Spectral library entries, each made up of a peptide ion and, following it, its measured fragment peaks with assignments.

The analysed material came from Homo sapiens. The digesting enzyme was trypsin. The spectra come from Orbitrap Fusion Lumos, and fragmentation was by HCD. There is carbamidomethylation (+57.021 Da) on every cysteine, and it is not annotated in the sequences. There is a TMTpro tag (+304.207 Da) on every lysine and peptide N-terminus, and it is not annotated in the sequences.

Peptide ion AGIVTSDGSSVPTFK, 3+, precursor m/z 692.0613
120.081 1 imm(F)
171.113 6
178.403 1
178.408 100
181.097 1
189.086 1
199.107 4
199.788 1
203.066 2
230.170 1
260.088 3 int(SDG)
270.119 2
286.103 3 int(TSD-H2O)
304.113 1 int(TSD)
305.214 3 cleaved tag
311.098 2
323.216 1
357.152 2
361.135 2 int(TSDG)
364.735 3
373.740 7
376.251 3 b(1)
398.748 5 y(4)++
399.249 6 y(4)++ iso1
408.251 4
433.273 3 b(2)
451.320 11 y(1)
466.265 1
503.779 1
518.362 2 a(3)
529.288 1
534.344 1
546.357 16 b(3)
598.388 11 y(2)
635.332 7
645.426 26 b(4)
699.435 4 y(3)
709.420 2
728.461 1 b(5)-H2O
746.473 7 b(5)
748.419 2
796.488 29 y(4)
805.438 4
815.489 1 b(6)-H2O
833.503 1 b(6)
876.474 4
929.188 1
948.532 2 b(7)
949.535 3
1005.553 1 b(8)
1077.683 1
1087.439 2
1092.584 1 b(9)
1093.589 2 b(9) iso1
1161.606 5 b(10)-H2O
1162.609 9
1167.420 1
1179.624 1 b(10)
1180.623 2
1261.682 1
1444.649 1
1821.134 2
1821.329 2
Probability correct: 0.99

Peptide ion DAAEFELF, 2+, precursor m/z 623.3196
110.071 25
120.081 59 imm(F)
155.162 13
156.077 8
156.160 2
157.163 7
159.092 3
159.176 2
166.086 9 y(1)
178.400 3
178.404 19
178.410 59
197.128 2
215.139 3 int(EL-CO)
230.170 4
231.112 4
243.134 2 int(EL)
249.123 5 int(EF-CO)
259.108 2 int(EF-H2O)
277.118 16 int(EF)
279.170 9 y(2)
305.214 6 cleaved tag
309.688 10
323.225 11
323.685 14
374.209 5
385.230 5
388.206 14
404.282 6
418.299 3
420.242 9 b(1)
442.252 4
442.274 2
451.320 6
452.283 3
461.741 3
491.279 13 b(2)
509.304 17
515.786 2
517.367 10
526.314 3
531.382 2
534.321 2 a(3)
535.783 3
536.372 3
538.352 2
544.296 8
562.316 22 b(3)
566.345 2
578.327 2
586.840 3
600.839 3
646.364 4
663.364 8 a(4)
691.358 100 b(4)
728.892 3
748.452 3
761.446 2
785.431 3
810.431 7 a(5)
838.426 36 b(5)
939.474 8 a(6)
967.469 47 b(6)
1034.489 2
Probability correct: 0.99

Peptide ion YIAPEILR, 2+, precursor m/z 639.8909
124.181 2
124.292 2
124.849 3
124.960 2
136.076 2 imm(Y)
158.093 4 y(1)-NH3
175.119 33 y(1)
178.406 16
178.413 3
199.108 2
227.103 8
230.170 7
233.180 3
271.177 7 y(2)-NH3
288.203 3 y(2)
298.140 2 int(APE)
305.215 5 cleaved tag
340.187 8 int(PEI)
384.261 4 y(3)-NH3
401.287 19 y(3)
411.224 2 int(IAPE)
440.283 7 a(1)
451.321 4
453.271 3 int(PEIL)
468.278 20 b(1)
524.308 3
553.367 2 a(2)
567.349 2
581.362 16 b(2)
594.288 2
610.356 12 y(5)-NH3
627.383 11 y(5)
630.886 2 precursor-H2O++
652.399 34 b(3)
681.393 4 y(6)-NH3
698.419 13 y(6)
757.352 3
758.354 3
811.503 18 y(7)
850.499 3 a(5)
871.438 2
878.494 33 b(5)
963.583 3 a(6)
974.566 8
991.578 12 b(6)
1031.588 2
1046.601 6
1049.610 13
1100.611 7
1103.621 4
1104.635 5
1105.628 6
1106.630 9
1116.639 18
1117.637 67
1118.636 84
1121.647 58
1122.650 66
1123.654 100
1145.631 3
1146.633 4
1147.635 5
1148.638 5
1150.645 6
Probability correct: 0.99

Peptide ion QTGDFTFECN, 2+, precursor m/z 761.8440
120.081 93 imm(F)
175.119 22
178.405 88
178.412 53
221.128 15
230.170 22
231.043 15
231.113 10
244.075 13
249.123 20
254.150 11
259.038 13
272.070 24
275.081 26 y(2)-H2O
276.065 28 y(2)-NH3
277.118 17
290.080 17
293.091 100 y(2)
305.214 20 cleaved tag
433.273 49 b(1)
434.257 13
451.320 31
469.243 23
478.248 12
528.779 13
534.321 18 b(2)
563.301 10
591.343 12 b(3)
634.375 10
647.441 20
706.369 95 b(4)
707.897 16
708.899 67
749.400 21
775.412 56
847.521 10
853.437 41 b(5)
854.440 43 b(5) iso1
890.439 12
910.461 11
911.462 11
927.493 10
936.474 37 b(6)-H2O
937.477 61
954.485 53 b(6)
955.488 67
984.532 15
1072.571 13
1074.561 16
1084.544 16
1101.554 14 b(7)
1102.556 30
1203.604 11
1230.597 12 b(8)
1231.599 46
1255.654 11
1259.665 10
1362.665 23
1362.767 15
1363.667 28
1366.674 16
1366.776 15
1367.778 20
1368.687 29
Probability correct: 0.99